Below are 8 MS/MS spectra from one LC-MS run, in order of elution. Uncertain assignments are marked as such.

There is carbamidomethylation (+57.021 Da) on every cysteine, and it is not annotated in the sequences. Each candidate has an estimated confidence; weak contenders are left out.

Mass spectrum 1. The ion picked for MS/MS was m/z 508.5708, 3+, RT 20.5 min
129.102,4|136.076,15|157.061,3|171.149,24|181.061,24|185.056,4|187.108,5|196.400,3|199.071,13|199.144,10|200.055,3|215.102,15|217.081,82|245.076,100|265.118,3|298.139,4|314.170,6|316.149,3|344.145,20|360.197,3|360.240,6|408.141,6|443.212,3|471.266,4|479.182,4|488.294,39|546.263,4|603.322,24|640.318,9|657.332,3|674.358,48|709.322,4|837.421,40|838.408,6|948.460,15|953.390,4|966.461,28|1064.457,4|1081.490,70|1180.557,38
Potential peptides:
* DEVVDEYADQGRK: very high
Labelled peaks:
y4: 488.29
y5 +D: 603.32
y6 +A: 674.36
y7 +Y: 837.42
y8 +E: 966.46
y9 +D: 1081.49
y10 +V: 1180.56
y11^2+ +V: 640.32
b2 +DE: 245.08
b3 +V: 344.15
b4 +V: 443.21
y1-H2O: 129.10
y4-NH3: 471.27
y6-NH3: 657.33
y8-H2O: 948.46
y9-NH3: 1064.46
a2: 217.08
a3: 316.15
internal-VV-CO: 171.15
internal-VD-CO: 187.11
internal-VV: 199.14
internal-VD: 215.10
internal-VVD: 314.17
internal-DEY: 408.14
immonium Y: 136.08

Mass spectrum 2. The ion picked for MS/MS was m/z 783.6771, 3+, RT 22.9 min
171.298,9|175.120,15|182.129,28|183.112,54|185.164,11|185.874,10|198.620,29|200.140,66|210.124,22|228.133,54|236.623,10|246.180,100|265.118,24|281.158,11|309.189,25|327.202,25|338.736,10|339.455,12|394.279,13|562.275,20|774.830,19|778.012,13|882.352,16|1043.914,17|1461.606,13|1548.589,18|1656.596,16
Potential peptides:
* QVVIM(+15.99)NTSCDDCGYKSNDVK: low
Labelled peaks:
y2 +VK: 246.18
y5 +SND: 562.28
b2 +QV: 228.13
b3 +V: 327.20
b2-H2O: 210.12
b3-H2O: 309.19
b18-NH3^2+: 1043.91
a2: 200.14
precursor-NH3^3+: 778.01

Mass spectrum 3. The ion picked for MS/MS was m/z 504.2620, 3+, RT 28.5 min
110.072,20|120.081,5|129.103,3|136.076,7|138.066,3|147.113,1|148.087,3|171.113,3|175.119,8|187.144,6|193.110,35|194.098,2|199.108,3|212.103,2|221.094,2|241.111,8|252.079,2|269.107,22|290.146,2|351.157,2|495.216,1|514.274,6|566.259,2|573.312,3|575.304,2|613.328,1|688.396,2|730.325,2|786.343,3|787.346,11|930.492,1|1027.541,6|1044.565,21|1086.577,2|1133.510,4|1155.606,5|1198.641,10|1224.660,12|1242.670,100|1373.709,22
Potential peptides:
* HMPTPNQLFNRR: high
Labelled peaks:
y1 +R: 175.12
y8: 1044.57
y9^2+ +T: 573.31
y10 +P: 1242.67
y11 +M: 1373.71
b2 +HM: 269.11
y4-NH3: 575.30
y7-NH3: 930.49
y8-NH3: 1027.54
y8-NH3^2+: 514.27
y10-H2O: 1224.66
y10-NH3^2+: 613.33
a2: 241.11
internal-PT-CO: 171.11
internal-PT: 199.11
internal-PN: 212.10
immonium H: 110.07
immonium F: 120.08

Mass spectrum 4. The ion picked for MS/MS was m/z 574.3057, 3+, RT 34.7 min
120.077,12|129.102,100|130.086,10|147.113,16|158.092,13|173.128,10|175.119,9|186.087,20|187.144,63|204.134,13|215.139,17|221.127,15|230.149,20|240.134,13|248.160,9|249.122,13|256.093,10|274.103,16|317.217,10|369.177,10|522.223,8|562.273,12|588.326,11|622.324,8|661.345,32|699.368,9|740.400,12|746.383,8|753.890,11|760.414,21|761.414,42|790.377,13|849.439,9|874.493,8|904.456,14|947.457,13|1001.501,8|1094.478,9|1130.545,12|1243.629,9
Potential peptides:
* TKTFLENFHNQLTK: very high
Labelled peaks:
y1 +K: 147.11
y2 +T: 248.16
y6: 740.40
y8 +NF: 1001.50
y9 +E: 1130.55
y10 +L: 1243.63
y10^2+: 622.32
y12^2+ +TF: 746.38
b2 +TK: 230.15
y1-H2O: 129.10
y1-NH3: 130.09
Likely interfering peptide: DGTIVVQCVR (2+), giving y1 175.12, b3 274.10, y4 562.27, y5 661.35, y6 760.41

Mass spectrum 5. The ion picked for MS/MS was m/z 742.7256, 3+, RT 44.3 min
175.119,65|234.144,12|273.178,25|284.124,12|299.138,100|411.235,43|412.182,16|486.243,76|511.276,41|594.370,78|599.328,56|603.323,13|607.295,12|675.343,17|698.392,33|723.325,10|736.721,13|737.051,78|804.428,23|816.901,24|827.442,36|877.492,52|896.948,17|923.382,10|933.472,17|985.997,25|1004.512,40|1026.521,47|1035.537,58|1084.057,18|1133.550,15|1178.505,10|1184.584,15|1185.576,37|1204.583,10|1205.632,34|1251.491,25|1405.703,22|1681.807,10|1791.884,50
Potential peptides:
* RVGPLAPGEQAEAEFELTRR: high
Labelled peaks:
y1 +R: 175.12
y4^2+ +LTR: 273.18
y6^2+ +FE: 411.24
y8^2+ +AE: 511.28
y11^2+ +QAE: 675.34
y14^2+ +PGE: 816.90
y18^2+: 986.00
y19^2+ +V: 1035.54
b6: 594.37
b9 +PGE: 877.49
b12 +QAE: 1205.63
b12^2+: 603.32
b14 +AE: 1405.70
b16 +FE: 1681.81
b19^2+ +LTR: 1026.52
y6-NH3: 804.43
y7-NH3: 933.47
y8-NH3: 1004.51
y9-NH3: 1133.55
y10-NH3: 1204.58
precursor-H2O^3+: 736.72
precursor-NH3^3+: 737.05
internal-PGE: 284.12
internal-PGEQ: 412.18

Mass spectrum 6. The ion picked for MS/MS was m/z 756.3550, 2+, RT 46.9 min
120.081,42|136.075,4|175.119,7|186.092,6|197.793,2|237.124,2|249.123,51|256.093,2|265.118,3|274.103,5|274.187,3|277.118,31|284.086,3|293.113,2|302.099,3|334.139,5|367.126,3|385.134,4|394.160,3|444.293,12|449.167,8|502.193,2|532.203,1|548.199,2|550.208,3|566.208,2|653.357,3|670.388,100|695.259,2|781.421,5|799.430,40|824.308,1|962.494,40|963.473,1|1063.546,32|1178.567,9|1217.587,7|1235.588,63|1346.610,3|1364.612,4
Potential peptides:
* FEGDTYEPEGLVR: very high
Labelled peaks:
y1 +R: 175.12
y2 +V: 274.19
y4 +GL: 444.29
y6 +PE: 670.39
y7 +E: 799.43
y8 +Y: 962.49
y9 +T: 1063.55
y10 +D: 1178.57
y11 +G: 1235.59
b2 +FE: 277.12
b3 +G: 334.14
b4 +D: 449.17
b5 +T: 550.21
y6-NH3: 653.36
y7-H2O: 781.42
y11-H2O: 1217.59
y12-H2O: 1346.61
b5-H2O: 532.20
b7-H2O: 824.31
a2: 249.12
internal-TY-CO: 237.12
internal-GDT-H2O: 256.09
internal-TY: 265.12
internal-GDT: 274.10
internal-EGD-H2O: 284.09
internal-YE: 293.11
internal-EGD: 302.10
internal-TYE: 394.16
immonium F: 120.08
immonium Y: 136.08

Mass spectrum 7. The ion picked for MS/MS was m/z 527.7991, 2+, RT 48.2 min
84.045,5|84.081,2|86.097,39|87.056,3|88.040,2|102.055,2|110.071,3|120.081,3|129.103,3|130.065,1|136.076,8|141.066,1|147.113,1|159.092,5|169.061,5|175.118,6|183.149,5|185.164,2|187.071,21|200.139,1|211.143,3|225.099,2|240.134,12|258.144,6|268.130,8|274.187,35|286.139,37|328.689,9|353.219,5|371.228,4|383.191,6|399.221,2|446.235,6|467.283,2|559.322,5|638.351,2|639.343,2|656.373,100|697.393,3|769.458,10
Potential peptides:
* EGVIPIGDVR: very high
Labelled peaks:
y1 +R: 175.12
y2 +V: 274.19
y4 +GD: 446.24
y5 +I: 559.32
y6 +P: 656.37
y6^2+: 328.69
y7 +I: 769.46
b2 +EG: 187.07
b3 +V: 286.14
b4 +I: 399.22
y6-NH3: 639.34
b2-H2O: 169.06
b3-H2O: 268.13
a1: 102.06
a3: 258.14
a4: 371.23
internal-IP-CO: 183.15
internal-IP: 211.14
internal-PIGD: 383.19
immonium E-H2O: 84.05
immonium L/I: 86.10
immonium D: 88.04

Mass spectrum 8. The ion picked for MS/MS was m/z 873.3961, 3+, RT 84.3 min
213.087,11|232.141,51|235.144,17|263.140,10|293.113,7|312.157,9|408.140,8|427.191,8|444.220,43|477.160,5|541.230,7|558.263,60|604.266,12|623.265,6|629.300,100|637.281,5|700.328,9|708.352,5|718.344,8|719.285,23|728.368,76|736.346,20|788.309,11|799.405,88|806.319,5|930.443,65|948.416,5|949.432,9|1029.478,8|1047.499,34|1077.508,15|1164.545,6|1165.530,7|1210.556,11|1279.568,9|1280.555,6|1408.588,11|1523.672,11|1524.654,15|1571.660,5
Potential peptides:
* VYSTGDLPDVYEDSFMAVANPDGR: very high
Labelled peaks:
y2 +GR: 232.14
y4 +PD: 444.22
y5 +N: 558.26
y6 +A: 629.30
y7 +V: 728.37
y8 +A: 799.41
y9 +M: 930.44
y10 +F: 1077.51
y11 +S: 1164.55
y12 +D: 1279.57
y14 +YE: 1571.66
b2 +VY: 263.14
b6: 623.27
b7 +L: 736.35
b9 +PD: 948.42
b10 +V: 1047.50
b11 +Y: 1210.56
y4-NH3: 427.19
y5-NH3: 541.23
b7-H2O: 718.34
b10-H2O: 1029.48
b14-H2O: 1523.67
a2: 235.14
a7: 708.35
internal-PD: 213.09
internal-YE: 293.11
internal-PDV: 312.16
internal-YED: 408.14
internal-PDVYED: 719.29

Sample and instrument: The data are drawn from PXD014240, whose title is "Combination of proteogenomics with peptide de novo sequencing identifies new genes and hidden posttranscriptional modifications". Sample organism: Sordaria macrospora. The sample: strain: R19027 (wild type); genotype: wild type; genome: PRJNA391581; material: mycelium; time: 7 days; medium: BMM liquid medium; method: trypsin digestion, pH 8. Proteins were digested with trypsin.